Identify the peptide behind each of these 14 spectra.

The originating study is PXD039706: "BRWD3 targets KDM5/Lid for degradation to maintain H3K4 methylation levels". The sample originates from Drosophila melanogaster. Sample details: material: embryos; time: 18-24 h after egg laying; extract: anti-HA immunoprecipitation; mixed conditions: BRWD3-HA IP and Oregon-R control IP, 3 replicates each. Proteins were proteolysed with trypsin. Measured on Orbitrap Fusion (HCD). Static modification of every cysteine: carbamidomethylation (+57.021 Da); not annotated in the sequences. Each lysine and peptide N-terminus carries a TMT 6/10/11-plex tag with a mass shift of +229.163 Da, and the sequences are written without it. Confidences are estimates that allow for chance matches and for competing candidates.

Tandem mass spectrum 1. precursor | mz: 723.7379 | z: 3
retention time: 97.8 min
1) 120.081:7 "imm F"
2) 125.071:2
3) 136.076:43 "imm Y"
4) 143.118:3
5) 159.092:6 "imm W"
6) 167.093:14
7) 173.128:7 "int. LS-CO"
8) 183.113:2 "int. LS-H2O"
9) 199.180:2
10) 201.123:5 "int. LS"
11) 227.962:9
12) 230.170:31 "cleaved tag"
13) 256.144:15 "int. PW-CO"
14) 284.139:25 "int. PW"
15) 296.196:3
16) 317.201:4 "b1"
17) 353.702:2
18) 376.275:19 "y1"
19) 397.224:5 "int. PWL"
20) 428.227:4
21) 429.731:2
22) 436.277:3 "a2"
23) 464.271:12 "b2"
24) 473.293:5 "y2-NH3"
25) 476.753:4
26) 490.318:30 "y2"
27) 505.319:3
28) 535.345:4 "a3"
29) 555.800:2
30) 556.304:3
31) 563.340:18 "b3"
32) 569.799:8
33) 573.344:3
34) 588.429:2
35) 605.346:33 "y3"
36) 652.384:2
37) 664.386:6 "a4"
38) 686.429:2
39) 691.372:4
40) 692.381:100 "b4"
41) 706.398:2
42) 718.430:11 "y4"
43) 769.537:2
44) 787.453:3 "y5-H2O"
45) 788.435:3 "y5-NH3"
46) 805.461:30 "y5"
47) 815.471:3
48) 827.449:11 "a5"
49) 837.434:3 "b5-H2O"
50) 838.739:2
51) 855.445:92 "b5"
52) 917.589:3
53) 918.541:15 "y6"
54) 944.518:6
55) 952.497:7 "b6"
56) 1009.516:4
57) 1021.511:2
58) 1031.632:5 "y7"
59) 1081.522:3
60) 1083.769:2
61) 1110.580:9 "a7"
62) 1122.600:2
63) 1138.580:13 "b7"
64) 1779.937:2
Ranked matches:
#1 SFVEYPWLLSLDNK (prob. 0.99)
Modified residues: only the fixed ones
Theoretical neutral mass: 2168.1923 Da
From protein: Transcription termination factor, mitochondrial (mTTF, Q9V3F3)
Position in protein: 124-137
Protein's organism: Drosophila melanogaster
Stretches of unproven order: none

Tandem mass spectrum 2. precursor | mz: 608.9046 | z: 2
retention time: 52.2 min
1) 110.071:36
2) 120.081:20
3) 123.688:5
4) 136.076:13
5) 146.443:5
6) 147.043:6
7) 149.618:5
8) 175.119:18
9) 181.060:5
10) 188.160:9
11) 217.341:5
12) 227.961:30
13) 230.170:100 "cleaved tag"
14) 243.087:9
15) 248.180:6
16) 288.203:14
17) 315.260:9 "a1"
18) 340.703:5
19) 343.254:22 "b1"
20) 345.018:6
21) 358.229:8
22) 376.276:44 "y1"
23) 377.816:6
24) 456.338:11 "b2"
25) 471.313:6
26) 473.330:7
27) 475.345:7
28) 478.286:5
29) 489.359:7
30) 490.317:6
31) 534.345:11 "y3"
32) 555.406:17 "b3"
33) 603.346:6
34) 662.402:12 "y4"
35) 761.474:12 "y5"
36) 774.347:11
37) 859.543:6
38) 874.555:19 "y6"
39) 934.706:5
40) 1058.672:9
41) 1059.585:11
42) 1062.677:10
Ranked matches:
#1 IIVQSAK (prob. 0.95)
Modified residues: only the fixed ones
Theoretical neutral mass: 1215.7957 Da
From protein: Insulin-degrading enzyme (Ide, P22817)
Position in protein: 822-828
Protein's organism: Drosophila melanogaster
Stretches of unproven order: S5-A6

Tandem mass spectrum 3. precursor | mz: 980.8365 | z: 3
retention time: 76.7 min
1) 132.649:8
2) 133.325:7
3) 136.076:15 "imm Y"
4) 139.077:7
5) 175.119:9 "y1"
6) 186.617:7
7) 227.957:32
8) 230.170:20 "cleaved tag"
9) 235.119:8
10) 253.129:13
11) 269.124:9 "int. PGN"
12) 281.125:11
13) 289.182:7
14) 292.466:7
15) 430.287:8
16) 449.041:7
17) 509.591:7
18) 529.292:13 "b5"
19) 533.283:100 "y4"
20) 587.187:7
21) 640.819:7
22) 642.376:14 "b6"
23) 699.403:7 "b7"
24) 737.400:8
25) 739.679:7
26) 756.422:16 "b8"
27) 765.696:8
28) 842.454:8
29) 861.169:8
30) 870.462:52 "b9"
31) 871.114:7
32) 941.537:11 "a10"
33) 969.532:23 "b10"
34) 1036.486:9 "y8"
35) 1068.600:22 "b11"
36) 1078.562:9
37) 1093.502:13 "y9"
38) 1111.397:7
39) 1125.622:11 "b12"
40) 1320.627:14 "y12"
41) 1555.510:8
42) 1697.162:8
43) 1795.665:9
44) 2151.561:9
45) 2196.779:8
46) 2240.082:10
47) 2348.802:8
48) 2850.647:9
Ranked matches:
#1 AGGGGLGGNVVGPGNNLGGLGPQYDPFNR (prob. 0.90)
Modified residues: only the fixed ones
Theoretical neutral mass: 2939.4841 Da
Stretches of unproven order: A1-G5, P13-L17, G18-L20, P22-D25, P26-N28

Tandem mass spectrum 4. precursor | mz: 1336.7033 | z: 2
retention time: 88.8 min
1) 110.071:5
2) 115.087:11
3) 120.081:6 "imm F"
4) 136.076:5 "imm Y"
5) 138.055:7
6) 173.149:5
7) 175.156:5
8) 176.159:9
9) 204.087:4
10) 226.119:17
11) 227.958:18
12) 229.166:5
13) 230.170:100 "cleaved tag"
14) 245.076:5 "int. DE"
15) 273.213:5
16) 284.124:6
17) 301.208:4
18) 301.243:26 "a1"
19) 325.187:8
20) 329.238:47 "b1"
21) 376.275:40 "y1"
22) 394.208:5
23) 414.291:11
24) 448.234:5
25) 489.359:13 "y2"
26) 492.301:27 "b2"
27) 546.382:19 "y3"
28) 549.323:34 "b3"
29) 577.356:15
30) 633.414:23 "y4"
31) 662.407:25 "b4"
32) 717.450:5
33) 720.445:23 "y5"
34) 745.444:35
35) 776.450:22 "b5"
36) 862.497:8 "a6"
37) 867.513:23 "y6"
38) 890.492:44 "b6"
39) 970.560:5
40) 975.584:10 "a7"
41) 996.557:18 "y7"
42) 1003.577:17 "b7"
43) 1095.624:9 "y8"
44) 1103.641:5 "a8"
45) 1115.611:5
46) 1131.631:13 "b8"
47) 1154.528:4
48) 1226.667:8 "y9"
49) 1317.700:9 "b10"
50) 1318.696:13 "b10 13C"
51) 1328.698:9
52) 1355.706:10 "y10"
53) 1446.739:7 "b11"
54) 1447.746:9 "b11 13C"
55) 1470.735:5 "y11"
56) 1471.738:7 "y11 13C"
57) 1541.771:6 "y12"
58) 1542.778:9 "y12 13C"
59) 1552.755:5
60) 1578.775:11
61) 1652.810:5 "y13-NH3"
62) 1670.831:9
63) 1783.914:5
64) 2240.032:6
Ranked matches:
#1 VYGLNNIQADEMVEFSSGLK (prob. 0.99)
Modified residues: only the fixed ones
Theoretical neutral mass: 2671.3933 Da
From protein: ATP synthase subunit alpha, mitochondrial (blw, P35381)
Position in protein: 83-102
Protein's organism: Drosophila melanogaster
Stretches of unproven order: none

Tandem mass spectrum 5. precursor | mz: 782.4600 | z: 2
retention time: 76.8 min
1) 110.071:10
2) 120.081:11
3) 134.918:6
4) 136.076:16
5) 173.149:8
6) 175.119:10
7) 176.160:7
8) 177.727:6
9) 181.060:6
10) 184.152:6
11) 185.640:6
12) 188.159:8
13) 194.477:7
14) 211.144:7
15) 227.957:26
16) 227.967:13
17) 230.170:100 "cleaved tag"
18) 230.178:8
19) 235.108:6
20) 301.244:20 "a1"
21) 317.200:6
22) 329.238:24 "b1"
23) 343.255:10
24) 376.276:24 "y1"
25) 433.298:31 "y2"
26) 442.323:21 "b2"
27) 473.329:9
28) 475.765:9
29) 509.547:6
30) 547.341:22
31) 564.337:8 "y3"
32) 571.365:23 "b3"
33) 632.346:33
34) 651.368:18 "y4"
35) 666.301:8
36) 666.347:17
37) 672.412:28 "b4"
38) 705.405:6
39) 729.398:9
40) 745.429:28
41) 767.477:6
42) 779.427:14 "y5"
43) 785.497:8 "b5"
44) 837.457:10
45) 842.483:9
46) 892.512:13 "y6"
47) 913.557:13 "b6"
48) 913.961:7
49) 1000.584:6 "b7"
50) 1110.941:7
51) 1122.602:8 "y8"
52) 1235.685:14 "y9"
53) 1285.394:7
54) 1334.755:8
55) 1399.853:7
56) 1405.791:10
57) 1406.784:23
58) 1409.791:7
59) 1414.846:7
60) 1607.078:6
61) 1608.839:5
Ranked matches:
#1 VLETIQSMGK (prob. 0.99)
Modified residues: only the fixed ones
Theoretical neutral mass: 1562.9108 Da
From protein: 26S proteasome non-ATPase regulatory subunit 11 (Rpn6, Q7KLV9)
Position in protein: 400-409
Protein's organism: Drosophila melanogaster
Stretches of unproven order: none

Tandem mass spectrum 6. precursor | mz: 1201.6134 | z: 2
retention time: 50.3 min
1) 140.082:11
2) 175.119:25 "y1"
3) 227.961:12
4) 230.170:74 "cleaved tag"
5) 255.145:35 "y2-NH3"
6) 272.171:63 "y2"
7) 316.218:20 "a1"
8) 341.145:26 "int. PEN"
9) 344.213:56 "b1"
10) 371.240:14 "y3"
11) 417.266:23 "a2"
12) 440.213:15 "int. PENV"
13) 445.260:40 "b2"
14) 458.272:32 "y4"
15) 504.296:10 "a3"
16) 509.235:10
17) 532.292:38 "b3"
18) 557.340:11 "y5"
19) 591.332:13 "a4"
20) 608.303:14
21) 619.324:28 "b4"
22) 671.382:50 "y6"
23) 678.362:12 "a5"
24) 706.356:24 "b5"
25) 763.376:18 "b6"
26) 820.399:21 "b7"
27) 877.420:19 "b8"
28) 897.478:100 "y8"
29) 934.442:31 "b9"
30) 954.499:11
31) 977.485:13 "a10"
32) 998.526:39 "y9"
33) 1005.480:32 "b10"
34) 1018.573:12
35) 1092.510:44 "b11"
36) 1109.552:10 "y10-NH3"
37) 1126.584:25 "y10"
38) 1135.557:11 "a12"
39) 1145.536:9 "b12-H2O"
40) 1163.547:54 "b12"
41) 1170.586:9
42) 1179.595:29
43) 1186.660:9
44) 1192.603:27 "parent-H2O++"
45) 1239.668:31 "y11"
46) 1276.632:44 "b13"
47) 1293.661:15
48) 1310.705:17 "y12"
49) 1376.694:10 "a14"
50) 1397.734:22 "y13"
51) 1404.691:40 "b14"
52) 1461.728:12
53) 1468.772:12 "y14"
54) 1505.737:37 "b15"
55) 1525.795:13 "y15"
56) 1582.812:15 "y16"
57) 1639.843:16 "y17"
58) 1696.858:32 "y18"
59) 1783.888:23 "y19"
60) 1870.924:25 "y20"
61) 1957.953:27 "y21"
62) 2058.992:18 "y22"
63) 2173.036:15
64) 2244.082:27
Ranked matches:
#1 NTSSSGGGGASALQTPENVSVPR (prob. 0.99)
Modified residues: only the fixed ones
Theoretical neutral mass: 2401.2036 Da
From protein: Proteasomal ubiquitin receptor ADRM1 homolog (Rpn13, Q7K2G1)
Position in protein: 182-204
Protein's organism: Drosophila melanogaster
Stretches of unproven order: P16-E17

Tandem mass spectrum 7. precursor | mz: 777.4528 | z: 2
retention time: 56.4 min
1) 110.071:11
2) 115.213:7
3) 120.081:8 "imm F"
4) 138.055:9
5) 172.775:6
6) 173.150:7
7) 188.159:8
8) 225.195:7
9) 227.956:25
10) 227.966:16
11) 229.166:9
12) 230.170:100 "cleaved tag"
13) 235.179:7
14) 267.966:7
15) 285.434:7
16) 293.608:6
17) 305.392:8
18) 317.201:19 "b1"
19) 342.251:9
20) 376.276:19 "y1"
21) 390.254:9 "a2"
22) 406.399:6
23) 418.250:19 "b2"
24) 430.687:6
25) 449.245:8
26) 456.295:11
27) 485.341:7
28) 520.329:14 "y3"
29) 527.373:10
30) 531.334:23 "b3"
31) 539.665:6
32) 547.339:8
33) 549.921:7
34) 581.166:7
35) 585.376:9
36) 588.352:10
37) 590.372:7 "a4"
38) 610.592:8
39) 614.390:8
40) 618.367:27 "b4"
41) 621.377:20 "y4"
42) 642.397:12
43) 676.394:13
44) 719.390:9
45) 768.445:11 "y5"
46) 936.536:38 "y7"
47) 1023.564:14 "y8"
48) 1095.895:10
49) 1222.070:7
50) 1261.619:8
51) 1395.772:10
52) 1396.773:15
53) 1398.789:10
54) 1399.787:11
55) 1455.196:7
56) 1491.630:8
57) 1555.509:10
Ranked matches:
#1 STLSPAFTGSK (prob. 0.99)
Modified residues: only the fixed ones
Theoretical neutral mass: 1552.8867 Da
Stretches of unproven order: P5-A6, G9-S10

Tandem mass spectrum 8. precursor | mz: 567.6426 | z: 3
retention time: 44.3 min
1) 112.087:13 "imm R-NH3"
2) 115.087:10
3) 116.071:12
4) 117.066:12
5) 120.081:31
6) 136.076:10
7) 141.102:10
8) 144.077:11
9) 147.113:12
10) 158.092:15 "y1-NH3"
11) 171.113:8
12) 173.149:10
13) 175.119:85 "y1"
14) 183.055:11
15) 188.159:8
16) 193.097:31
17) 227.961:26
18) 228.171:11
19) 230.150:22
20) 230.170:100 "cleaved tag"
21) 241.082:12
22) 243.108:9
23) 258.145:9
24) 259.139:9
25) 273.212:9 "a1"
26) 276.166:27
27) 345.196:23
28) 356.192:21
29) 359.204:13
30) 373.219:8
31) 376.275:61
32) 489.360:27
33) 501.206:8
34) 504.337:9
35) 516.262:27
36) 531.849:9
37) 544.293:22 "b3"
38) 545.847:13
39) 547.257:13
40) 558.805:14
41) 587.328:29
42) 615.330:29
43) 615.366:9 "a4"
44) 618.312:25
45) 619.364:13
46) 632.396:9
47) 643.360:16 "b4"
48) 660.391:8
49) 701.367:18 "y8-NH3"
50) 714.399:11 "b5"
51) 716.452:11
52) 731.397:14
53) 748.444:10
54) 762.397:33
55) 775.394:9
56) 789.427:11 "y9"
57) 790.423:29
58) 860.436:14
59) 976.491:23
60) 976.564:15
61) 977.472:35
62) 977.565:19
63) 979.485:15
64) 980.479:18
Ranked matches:
#1 AENVAPTAAAASSVGR (prob. 0.90)
Modified residues: only the fixed ones
Theoretical neutral mass: 1699.9056 Da
From protein: Cullin-4A (Cul4, Q5BI50)
Position in protein: 29-44
Protein's organism: Drosophila melanogaster
Stretches of unproven order: A1-N3, P6-T7, A8-G15

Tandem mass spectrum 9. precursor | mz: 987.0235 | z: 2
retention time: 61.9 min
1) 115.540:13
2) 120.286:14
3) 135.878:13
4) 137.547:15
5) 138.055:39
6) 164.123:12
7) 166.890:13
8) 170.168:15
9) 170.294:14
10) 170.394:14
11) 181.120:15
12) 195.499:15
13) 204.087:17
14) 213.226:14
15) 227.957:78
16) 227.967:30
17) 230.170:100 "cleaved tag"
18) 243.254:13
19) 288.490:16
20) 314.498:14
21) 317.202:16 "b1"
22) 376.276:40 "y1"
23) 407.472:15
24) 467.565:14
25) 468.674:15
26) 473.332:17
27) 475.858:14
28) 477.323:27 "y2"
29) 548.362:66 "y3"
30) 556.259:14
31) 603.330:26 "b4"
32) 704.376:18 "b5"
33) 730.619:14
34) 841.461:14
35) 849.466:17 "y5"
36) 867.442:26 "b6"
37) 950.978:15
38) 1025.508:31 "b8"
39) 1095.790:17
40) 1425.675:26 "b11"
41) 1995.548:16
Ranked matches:
#1 SGQTTYTGVWDATK (prob. 0.99)
Modified residues: only the fixed ones
Theoretical neutral mass: 1972.0308 Da
Stretches of unproven order: G2-T4, T7-G8, W10-D11

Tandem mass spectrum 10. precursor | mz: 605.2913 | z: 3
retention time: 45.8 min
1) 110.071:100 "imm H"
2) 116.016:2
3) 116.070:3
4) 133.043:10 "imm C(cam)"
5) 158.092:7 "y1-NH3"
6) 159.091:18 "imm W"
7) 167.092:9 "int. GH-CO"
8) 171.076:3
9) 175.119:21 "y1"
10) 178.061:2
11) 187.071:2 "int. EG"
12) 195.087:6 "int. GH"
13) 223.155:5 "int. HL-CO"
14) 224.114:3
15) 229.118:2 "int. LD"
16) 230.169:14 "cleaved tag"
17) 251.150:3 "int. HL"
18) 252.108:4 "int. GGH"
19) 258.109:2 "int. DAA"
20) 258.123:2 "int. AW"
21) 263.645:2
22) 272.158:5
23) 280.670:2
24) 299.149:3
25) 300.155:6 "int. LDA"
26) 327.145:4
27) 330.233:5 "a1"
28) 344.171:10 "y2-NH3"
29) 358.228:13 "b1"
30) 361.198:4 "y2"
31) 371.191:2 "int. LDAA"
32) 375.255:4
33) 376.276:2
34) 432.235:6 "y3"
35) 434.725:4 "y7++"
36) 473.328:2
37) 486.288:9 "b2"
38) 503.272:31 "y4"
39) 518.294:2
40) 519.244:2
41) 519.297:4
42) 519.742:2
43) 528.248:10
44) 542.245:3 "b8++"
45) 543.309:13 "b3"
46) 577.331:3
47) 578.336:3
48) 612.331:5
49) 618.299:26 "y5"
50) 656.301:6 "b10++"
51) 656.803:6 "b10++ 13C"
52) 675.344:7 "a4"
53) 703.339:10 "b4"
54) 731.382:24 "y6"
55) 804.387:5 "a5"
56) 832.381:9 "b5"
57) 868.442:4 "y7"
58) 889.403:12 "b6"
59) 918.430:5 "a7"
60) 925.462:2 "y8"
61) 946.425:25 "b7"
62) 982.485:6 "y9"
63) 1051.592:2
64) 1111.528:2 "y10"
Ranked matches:
#1 QQGCEGGHLDAAWR (prob. 0.99)
Modified residues: only the fixed ones
Theoretical neutral mass: 1812.8529 Da
From protein: RE01730p (Swim, Q7JWQ7)
Position in protein: 250-263
Protein's organism: Drosophila melanogaster
Stretches of unproven order: none

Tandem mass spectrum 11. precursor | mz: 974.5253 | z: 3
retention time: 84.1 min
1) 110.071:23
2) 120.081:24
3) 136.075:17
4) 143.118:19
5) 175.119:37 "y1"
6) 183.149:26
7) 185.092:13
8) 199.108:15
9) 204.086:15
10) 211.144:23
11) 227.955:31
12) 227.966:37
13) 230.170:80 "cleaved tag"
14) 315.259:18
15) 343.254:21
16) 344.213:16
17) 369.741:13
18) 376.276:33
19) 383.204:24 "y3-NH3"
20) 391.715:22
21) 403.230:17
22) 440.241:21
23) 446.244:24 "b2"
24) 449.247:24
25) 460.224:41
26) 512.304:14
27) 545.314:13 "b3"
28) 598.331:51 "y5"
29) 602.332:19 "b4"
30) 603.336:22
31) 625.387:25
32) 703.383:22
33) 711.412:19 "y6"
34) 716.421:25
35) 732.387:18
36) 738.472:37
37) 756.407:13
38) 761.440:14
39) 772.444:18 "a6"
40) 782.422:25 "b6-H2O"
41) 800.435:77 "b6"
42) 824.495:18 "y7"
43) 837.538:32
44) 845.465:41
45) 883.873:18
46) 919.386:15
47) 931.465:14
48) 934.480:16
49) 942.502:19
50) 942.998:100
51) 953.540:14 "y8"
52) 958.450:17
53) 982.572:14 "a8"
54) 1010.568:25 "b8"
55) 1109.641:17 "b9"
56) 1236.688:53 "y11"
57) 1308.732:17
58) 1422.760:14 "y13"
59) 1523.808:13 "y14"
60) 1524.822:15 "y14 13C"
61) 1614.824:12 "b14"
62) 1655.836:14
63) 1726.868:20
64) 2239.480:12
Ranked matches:
#1 TDVGPTPIVSAMTDAPSVEILPTPQR (prob. 0.99)
Modified residues: only the fixed ones
Theoretical neutral mass: 2920.5419 Da
From protein: Eukaryotic translation initiation factor 4G1, isoform B (eIF4G1, A8DZ29)
Position in protein: 564-589
Protein's organism: Drosophila melanogaster
Stretches of unproven order: T1-D2, P5-T6, P7-I8, S10-M12, P16-V18, P22-Q25

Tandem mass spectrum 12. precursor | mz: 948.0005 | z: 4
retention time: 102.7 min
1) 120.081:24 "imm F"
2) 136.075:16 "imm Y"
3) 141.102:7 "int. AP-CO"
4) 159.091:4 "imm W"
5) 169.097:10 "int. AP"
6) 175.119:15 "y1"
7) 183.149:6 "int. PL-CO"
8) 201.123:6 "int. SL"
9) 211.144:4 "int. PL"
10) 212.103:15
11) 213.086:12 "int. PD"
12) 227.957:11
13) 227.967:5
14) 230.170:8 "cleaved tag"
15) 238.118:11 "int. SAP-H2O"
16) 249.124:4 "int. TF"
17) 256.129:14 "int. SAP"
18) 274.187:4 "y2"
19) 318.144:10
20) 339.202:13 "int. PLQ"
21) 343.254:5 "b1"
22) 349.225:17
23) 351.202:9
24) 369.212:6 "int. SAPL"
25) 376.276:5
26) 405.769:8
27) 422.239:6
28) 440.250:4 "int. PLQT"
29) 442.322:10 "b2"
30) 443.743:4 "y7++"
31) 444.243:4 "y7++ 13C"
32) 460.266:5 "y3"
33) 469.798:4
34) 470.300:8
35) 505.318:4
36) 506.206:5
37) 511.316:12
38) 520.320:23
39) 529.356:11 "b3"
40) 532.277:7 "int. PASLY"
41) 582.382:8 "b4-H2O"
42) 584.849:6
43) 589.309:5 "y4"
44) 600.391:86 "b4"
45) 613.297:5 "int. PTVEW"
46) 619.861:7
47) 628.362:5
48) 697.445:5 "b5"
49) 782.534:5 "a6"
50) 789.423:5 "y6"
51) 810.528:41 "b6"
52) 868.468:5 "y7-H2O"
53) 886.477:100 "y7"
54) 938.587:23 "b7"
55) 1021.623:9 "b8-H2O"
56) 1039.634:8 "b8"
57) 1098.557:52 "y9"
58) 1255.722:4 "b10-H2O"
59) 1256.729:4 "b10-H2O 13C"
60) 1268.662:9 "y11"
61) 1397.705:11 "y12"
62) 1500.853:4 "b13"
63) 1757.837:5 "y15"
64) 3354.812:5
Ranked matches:
#1 IVSAPLQTFSVGAPASLYCTVEGIPDPTVEWVR (prob. 0.99)
Modified residues: only the fixed ones
Theoretical neutral mass: 3787.9698 Da
From protein: Terribly reduced optic lobes, isoform BD (trol, A0ACD4DAU3)
Position in protein: 3080-3112
Protein's organism: Drosophila melanogaster
Stretches of unproven order: F9-A13, P14-Y18, C19-V21, G23-I24, P25-D26, T28-V29

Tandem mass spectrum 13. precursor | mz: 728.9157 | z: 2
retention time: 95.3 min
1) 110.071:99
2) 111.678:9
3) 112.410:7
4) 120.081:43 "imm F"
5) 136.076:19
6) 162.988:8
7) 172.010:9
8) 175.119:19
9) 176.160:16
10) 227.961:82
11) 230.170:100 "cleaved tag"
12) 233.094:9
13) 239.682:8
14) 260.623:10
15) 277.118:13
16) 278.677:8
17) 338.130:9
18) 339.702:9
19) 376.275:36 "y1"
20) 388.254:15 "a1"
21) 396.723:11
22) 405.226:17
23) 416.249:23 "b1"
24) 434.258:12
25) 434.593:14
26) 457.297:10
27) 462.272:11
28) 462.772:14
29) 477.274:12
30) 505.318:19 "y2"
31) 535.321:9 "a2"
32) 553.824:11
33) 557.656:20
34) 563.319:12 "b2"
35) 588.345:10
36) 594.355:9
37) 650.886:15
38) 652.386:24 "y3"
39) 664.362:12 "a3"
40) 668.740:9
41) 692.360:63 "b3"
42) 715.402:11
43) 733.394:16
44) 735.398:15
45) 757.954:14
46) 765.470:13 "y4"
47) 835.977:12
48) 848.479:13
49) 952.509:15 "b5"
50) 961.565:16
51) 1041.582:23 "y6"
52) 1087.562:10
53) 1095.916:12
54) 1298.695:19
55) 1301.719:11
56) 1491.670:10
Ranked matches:
#1 WFEIFEK (prob. 0.99)
Modified residues: only the fixed ones
Theoretical neutral mass: 1455.8168 Da
From protein: RNA-directed DNA polymerase (polyprotein, Q24262)
Position in protein: 109-115
Protein's organism: Drosophila melanogaster
Stretches of unproven order: none

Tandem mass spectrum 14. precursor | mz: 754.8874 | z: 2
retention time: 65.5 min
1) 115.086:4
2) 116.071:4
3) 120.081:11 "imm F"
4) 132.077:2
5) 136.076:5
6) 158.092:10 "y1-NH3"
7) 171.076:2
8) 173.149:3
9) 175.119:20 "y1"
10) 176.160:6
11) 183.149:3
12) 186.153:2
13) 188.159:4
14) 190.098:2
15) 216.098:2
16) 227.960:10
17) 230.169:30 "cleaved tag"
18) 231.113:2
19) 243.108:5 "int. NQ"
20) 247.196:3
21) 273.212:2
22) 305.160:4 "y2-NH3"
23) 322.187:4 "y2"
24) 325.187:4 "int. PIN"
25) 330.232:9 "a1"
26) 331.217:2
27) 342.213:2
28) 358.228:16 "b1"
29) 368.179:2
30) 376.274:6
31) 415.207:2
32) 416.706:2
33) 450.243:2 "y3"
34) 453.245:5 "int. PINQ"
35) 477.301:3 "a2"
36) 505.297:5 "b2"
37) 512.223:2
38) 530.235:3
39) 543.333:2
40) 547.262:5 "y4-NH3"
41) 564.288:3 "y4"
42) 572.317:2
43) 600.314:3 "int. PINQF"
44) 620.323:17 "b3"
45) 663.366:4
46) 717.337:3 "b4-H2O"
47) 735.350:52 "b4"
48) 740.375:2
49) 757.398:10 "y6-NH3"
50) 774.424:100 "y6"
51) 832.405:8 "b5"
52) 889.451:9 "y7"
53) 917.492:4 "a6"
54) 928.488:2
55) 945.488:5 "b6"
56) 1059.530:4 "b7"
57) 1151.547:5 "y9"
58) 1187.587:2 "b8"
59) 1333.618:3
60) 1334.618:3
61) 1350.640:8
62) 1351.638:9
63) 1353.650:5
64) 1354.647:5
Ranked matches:
#1 QFDDPINQFR (prob. 0.99)
Modified residues: only the fixed ones
Theoretical neutral mass: 1507.7622 Da
From protein: Mitochondrial import inner membrane translocase subunit TIM50-C (ttm50, Q9W4V8)
Position in protein: 384-393
Protein's organism: Drosophila melanogaster
Stretches of unproven order: none